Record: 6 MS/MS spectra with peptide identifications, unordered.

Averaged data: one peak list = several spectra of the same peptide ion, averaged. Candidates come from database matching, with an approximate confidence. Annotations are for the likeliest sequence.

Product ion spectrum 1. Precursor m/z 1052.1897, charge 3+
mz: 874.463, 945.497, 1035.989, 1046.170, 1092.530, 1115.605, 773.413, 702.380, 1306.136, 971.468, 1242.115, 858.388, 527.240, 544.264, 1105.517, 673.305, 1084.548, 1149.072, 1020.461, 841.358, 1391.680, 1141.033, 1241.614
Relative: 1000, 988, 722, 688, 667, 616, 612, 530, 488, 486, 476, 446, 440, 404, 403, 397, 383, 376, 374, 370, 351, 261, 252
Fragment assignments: y7 (702.38), y8 (773.41), y9 (874.46), y10 (945.50), y12 (1115.61), y20(2+) (1035.99), y21(2+) (1092.53), y22(2+) (1149.07), y24(2+) (1241.61), y25(2+) (1306.14), b6 (544.26), b7 (673.31), b9 (858.39), b10 (971.47), b11 (1084.55), b19(2+) (1020.46), b21(2+) (1105.52), b22(2+) (1141.03), b6-NH3 (527.24), b9-NH3 (841.36), b14-H2O (1391.68), precursor-H2O(3+) (1046.17), y24(2+)+i (1242.12)
Best match: ANTSGIENAIISTHC[Carbamidomethyl]QNDLGLATANTLAGAR
P(correct): 0.90
Chemical formula: C129H216N42O48S

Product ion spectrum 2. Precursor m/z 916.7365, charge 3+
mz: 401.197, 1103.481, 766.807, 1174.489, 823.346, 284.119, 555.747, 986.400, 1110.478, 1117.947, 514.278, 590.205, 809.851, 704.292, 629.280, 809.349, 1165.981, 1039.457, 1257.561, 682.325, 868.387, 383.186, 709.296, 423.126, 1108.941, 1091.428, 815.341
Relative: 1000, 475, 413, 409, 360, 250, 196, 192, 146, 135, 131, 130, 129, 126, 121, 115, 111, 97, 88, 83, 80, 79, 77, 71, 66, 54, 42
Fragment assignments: y4 (401.20), y5 (514.28), y10 (1103.48), b6 (682.33), b8 (868.39), b10 (1039.46), b11 (1110.48), b11(2+) (555.75), b12 (1257.56), b12(2+) (629.28), b13(2+) (709.30), b14(2+) (766.81), b15(2+) (823.35), b20(2+) (1117.95), b21(2+) (1174.49), y4-H2O (383.19), b20-H2O(2+) (1108.94), b21-NH3(2+) (1165.98), PGE internal (284.12), FC[Carbamidomethyl]D internal (423.13), PEDTM[Oxidation] internal (590.21)
Best match: C[Carbamidomethyl]VAHLTGEGNAFC[Carbamidomethyl]DLPEDTM[Oxidation]LPGEV
P(correct): 0.90
Chemical formula: C115H178N30O42S3 | From protein: Malate dehydrogenase [NADP], chloroplastic (P15719) | Location: 408-432

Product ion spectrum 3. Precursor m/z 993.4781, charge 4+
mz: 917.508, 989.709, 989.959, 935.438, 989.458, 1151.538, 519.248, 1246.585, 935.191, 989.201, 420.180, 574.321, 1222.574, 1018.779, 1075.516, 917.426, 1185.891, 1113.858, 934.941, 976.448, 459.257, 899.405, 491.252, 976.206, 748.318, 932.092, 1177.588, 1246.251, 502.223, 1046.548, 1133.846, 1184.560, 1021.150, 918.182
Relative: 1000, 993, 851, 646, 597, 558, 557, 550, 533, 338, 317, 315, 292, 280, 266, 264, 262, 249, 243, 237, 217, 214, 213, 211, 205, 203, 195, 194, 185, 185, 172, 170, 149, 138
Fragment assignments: y5 (574.32), y8 (917.51), y8(2+) (459.26), y9 (1046.55), y10 (1177.59), y28(3+) (1151.54), y29(3+) (1184.56), y30(3+) (1222.57), y31(3+) (1246.25), y31(4+) (934.94), b4 (420.18), b5 (519.25), b7 (748.32), b23(3+) (932.09), b25(3+) (1018.78), b5-NH3 (502.22), a5 (491.25), precursor-NH3(4+) (989.20), y31(4+)+i (935.19), y31(4+)+2i (935.44), precursor-NH3(4+)+i (989.46), precursor-NH3(4+)+2i (989.71), precursor-NH3(4+)+3i (989.96), y31(3+)+i (1246.59)
Best match: AYANVNDYC[Carbamidomethyl]WHQLISHWLNTHAVMEPFVIATNR
P(correct): 0.90
Chemical formula: C180H260N50O49S2

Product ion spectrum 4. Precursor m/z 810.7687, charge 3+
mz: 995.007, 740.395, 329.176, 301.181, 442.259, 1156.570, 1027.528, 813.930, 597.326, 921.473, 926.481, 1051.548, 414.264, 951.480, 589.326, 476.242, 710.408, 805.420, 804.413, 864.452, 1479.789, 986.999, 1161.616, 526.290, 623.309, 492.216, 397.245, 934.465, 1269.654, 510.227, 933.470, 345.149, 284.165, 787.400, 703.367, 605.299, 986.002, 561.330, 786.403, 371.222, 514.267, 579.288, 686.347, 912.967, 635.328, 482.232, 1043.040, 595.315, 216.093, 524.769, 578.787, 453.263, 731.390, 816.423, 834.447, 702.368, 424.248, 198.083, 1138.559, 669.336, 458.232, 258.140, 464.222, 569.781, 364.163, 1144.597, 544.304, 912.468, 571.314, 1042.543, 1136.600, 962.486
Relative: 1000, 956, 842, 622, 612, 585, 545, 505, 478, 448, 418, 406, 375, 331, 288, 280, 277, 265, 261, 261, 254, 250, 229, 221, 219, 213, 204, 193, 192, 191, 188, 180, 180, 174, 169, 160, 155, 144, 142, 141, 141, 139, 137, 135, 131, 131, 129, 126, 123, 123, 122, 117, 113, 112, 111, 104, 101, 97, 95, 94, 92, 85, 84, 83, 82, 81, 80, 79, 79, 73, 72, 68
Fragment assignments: y2 (284.17), y3 (397.25), y4 (526.29), y5 (597.33), y6 (710.41), y8 (926.48), y9 (1027.53), y9(2+) (514.27), y10 (1156.57), y10(2+) (578.79), y11 (1269.65), y11(2+) (635.33), y13 (1479.79), y13(2+) (740.40), y14(2+) (813.93), y15(2+) (864.45), y16(2+) (921.47), y17(2+) (995.01), y18(2+) (1051.55), y20(2+) (1136.60), b3 (216.09), b4 (329.18), b5 (442.26), b6 (589.33), b7 (703.37), b8 (804.41), b9 (951.48), b11 (1161.62), y10-H2O (1138.56), y10-H2O(2+) (569.78), y13-H2O(2+) (731.39), y14-NH3(2+) (805.42), y16-H2O(2+) (912.47), y16-NH3(2+) (912.97), y17-H2O(2+) (986.00), y18-H2O(2+) (1042.54), y18-NH3(2+) (1043.04), b3-H2O (198.08), b5-H2O (424.25), b6-H2O (571.31), b7-NH3 (686.35), b8-H2O (786.40), b9-H2O (933.47), b11-NH3 (1144.60), a4 (301.18), a5 (414.26), a6 (561.33), SGL internal (258.14), SGLI internal (371.22), PLIE internal (453.26), IFNT internal (476.24), FNTF internal (510.23), PLIETD internal (669.34), y10(2+)+i (579.29), b9-H2O+i (934.47)
Best match: ASGLIFNTFPLIETDTLAEIHK
P(correct): 0.99
Chemical formula: C112H176N26O34 | From protein: DIMBOA UDP-glucosyltransferase BX9 (BX9, B4G072) | Location: 205-226

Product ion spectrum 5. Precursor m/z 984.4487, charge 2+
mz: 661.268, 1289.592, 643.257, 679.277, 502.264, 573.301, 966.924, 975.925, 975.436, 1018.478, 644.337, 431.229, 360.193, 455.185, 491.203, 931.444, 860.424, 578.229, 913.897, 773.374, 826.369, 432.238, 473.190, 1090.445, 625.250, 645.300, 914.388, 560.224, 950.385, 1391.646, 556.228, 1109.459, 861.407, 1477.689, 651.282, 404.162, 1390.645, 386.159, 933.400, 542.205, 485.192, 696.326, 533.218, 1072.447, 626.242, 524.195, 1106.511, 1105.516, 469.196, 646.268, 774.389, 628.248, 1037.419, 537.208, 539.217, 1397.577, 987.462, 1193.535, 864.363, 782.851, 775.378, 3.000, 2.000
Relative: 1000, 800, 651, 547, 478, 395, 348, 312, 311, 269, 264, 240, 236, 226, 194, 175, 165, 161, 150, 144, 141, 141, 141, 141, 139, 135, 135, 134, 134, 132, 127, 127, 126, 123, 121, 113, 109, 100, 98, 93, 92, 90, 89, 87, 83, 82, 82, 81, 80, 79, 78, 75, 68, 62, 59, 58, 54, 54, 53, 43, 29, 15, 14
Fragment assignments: y3 (360.19), y4 (431.23), y5 (502.26), y6 (573.30), y7 (644.34), y8 (773.37), y9 (860.42), y10 (931.44), y11 (1018.48), y12 (1105.52), y14 (1289.59), y14(2+) (645.30), y15 (1390.65), y16 (1477.69), y17(2+) (782.85), y18(2+) (826.37), b5 (404.16), b6 (491.20), b7 (578.23), b8 (679.28), b11 (950.39), b12 (1037.42), b5-H2O (386.16), b6-H2O (473.19), b7-H2O (560.22), b8-H2O (661.27), b13-H2O (1090.45), a8 (651.28), precursor-H2O(2+) (975.44), precursor-NH3(2+) (975.93), y4+i (432.24), y8+i (774.39), y12+i (1106.51), y15+i (1391.65)
Best match: AASSSSSTPSSSASEAAAAGQR
P(correct): 0.99
Chemical formula: C75H126N26O36

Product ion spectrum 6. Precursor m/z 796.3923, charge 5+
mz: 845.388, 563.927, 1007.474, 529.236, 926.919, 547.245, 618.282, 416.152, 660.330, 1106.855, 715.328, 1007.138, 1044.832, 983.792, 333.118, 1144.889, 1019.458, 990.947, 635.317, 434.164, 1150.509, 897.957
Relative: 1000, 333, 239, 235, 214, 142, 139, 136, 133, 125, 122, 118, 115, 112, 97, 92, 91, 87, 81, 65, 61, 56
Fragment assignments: y11(2+) (635.32), y12(2+) (715.33), y14(2+) (845.39), y14(3+) (563.93), y15(2+) (926.92), y15(3+) (618.28), y16(2+) (990.95), y17(2+) (1019.46), y27(3+) (1007.14), y28(3+) (1044.83), y29(3+) (1106.86), b3 (333.12), b4 (434.16), b5 (547.25), b6 (660.33), b4-H2O (416.15), b5-H2O (529.24), y27(3+)+i (1007.47)
Best match: AC[Carbamidomethyl]TTIIWIASALHAAVNFGQYPYC[Carbamidomethyl]GYHPNRPSVSR
P(correct): 0.90
Chemical formula: C179H265N51O49S2

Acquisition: The sample is from Zea mays. Fragmentation type: CID.